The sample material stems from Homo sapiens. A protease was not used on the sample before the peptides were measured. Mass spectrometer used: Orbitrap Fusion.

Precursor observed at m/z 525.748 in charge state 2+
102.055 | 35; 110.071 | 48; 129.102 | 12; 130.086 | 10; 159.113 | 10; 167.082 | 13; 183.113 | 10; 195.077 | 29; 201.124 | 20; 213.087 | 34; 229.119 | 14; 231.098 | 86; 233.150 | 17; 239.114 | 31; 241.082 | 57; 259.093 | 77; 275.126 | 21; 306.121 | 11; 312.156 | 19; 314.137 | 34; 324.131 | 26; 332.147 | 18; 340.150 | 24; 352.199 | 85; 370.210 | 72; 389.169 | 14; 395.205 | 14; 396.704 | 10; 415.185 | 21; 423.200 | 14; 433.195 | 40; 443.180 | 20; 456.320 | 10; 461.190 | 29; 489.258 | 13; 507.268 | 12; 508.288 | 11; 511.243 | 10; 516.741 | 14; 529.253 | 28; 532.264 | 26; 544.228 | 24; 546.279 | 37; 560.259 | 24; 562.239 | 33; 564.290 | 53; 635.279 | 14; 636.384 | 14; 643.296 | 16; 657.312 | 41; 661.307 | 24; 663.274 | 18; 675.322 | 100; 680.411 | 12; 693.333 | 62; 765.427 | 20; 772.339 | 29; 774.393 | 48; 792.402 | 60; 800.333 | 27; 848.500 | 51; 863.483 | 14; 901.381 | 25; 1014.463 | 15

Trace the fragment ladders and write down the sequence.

Converting the precursor at m/z 525.748 (2+) to neutral mass gives 1049.481 Da.

Here is the y series, read from the C-terminus and starting from water plus a proton (19.018):
y2 233.150: +214.132 = maybe L/I + T; order not shown
y3 370.210: +137.060 = H
y4 507.268: +137.058 = H
y5 564.290: +57.022 = G
y6 693.333: +129.043 = E
y7 792.402: +99.069 = V
Interval from the last y ion to the full peptide (MH+): 258.09 = tentatively E + E

With a proton (1.007) as the starting point, the b ladder from the N-terminus reads:
b2 259.093: +258.086 = tentatively E + E
b ion 544.228: +285.135 = maybe E + R, or V + W; order not shown

Combined: <gap 258.086>VEGHH<gap 214.132>. These steps give only the mass of each gap.

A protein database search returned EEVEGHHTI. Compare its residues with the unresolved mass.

The gap of 258.086 is EE, calculated 258.085.
The gap of 214.132 is TI, calculated 214.132.
Calculated mass 1049.478 Da; observed 1049.481 Da.

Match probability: 0.99
Fragment assignments: 102.055 is a(1)+, 110.071 is imm. H, 201.124 is internal-EV-CO, 229.119 is internal-EV, 231.098 is a(2)+, 233.150 is y(2)+, 239.114 is internal-HT, 241.082 is b(2)-H2O+, 259.093 is b(2)+, 275.126 is internal-HH, 306.121 is internal-EGH-H2O, 324.131 is internal-EGH, 332.147 is internal-GHH, 340.150 is b(3)-H2O+, 352.199 is y(3)-H2O+, 370.210 is y(3)+, 396.704 is y(7)++, 415.185 is internal-EVEG, 423.200 is internal-VEGH, 433.195 is internal-GHHT, 461.190 is internal-EGHH, 489.258 is y(4)-H2O+, 507.268 is y(4)+, 516.741 is precursor-H2O++, 544.228 is b(5)+, 546.279 is y(5)-H2O+, 564.290 is y(5)+, 663.274 is b(6)-H2O+, 675.322 is y(6)-H2O+, 693.333 is y(6)+, 774.393 is y(7)-H2O+, 792.402 is y(7)+, 800.333 is b(7)-H2O+, 901.381 is b(8)-H2O+